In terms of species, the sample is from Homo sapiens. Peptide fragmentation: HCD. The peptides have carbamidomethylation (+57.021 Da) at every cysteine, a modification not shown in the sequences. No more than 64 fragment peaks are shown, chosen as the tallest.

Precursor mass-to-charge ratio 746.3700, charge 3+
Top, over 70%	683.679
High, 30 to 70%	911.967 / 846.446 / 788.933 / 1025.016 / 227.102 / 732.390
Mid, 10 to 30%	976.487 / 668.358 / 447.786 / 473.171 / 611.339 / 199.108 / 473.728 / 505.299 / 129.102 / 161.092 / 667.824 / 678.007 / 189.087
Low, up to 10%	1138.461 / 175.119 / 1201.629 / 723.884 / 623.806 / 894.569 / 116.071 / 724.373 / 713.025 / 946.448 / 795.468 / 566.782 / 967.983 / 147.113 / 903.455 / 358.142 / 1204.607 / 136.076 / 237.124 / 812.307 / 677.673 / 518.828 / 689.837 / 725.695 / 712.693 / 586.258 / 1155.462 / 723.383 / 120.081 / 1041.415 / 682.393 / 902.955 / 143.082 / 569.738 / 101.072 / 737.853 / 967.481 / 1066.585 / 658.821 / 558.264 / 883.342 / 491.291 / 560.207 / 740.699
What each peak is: y1 +R = 175.119; y8 = 894.569; y8^2+ = 447.786; y9^2+ +D = 505.299; y11^2+ +PD = 611.339; y12^2+ +N = 668.358; y13^2+ +Q = 732.390; y14^2+ +I = 788.933; y15^2+ +D = 846.446; y16^2+ +M = 911.967; y17^2+ +E = 976.487; y18^2+ +P = 1025.016; y18^3+ = 683.679; y19^3+ +S = 712.693; b2 +TS = 189.087; y13-H2O^2+ = 723.383; y13-NH3^2+ = 723.884; y16-H2O^2+ = 902.955; y16-NH3^2+ = 903.455; y17-H2O^2+ = 967.481; y17-NH3^2+ = 967.983; a2 = 161.092; parent-NH3^3+ = 740.699; internal-PE-CO = 199.108; internal-PE = 227.102; internal-PEM = 358.142; internal-PEMD = 473.171; internal-PEMDI = 586.258; imm(Q) = 101.072; y19^3+ iso1 = 713.025
Candidates, best first:
  TSPEMDIQNPDDGARKPIPR 99%
Molecular formula: C93H153N29O33S
Calculated monoisotopic mass: 2236.0906 Da
Observed mass: 2236.088 Da
Order not fixed by the main ion series: P10-D11, G13-P19